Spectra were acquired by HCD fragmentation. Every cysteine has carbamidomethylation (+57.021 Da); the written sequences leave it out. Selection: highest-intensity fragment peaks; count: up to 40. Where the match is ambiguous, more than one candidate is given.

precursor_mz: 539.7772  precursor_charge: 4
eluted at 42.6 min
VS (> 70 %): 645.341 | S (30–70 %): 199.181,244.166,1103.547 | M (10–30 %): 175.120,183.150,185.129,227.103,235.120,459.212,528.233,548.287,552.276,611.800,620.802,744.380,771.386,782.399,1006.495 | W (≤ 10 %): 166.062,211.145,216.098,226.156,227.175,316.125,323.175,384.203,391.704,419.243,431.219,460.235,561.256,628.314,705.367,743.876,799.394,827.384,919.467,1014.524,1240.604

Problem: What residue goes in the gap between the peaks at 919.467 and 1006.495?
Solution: Gap: 87.028 | Match: serine (S) | Residue mass: 87.032

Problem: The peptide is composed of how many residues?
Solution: Length: 19 residues.

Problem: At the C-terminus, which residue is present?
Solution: That is arginine (R).

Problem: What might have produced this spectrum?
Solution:
  LLGGNSQFVHPSHHPEIMR (confidence 0.99)

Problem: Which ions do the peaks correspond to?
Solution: y1 (175.120), a2 (199.181), internal SQ (216.098), internal PE (227.103), b2 (227.175), internal HP (235.120), internal GGNS (316.125), y5^2 (323.175), internal FVH (384.203), y6^2 (391.704), y3 (419.243), internal HPSH (459.212), y7^2 (460.235), y4 (548.287), y9^2 (552.276), y10-H2O^2 (611.800), y10^2 (620.802), y5-NH3 (628.314), y5 (645.341), y12^2 (743.876), y12^2+i (744.380), y6 (782.399), y13-NH3^2 (799.394), y7 (919.467), y8 (1006.495), y9 (1103.547), y10 (1240.604)

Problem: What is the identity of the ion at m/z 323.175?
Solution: The ion at m/z 323.175 is y5^2, corresponding to the last 5 residues (PEIMR), charge 2+.

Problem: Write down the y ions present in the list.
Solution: y1, y3, y4, y5, y6, y7, y8, y9, y10 and y12.

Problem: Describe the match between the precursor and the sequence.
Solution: Calc. m/z 539.7759, error +2.4 ppm.

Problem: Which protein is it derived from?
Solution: sn-1-specific diacylglycerol lipase ABHD11 (ABHD11, Q8NFV4), residues 254 to 272.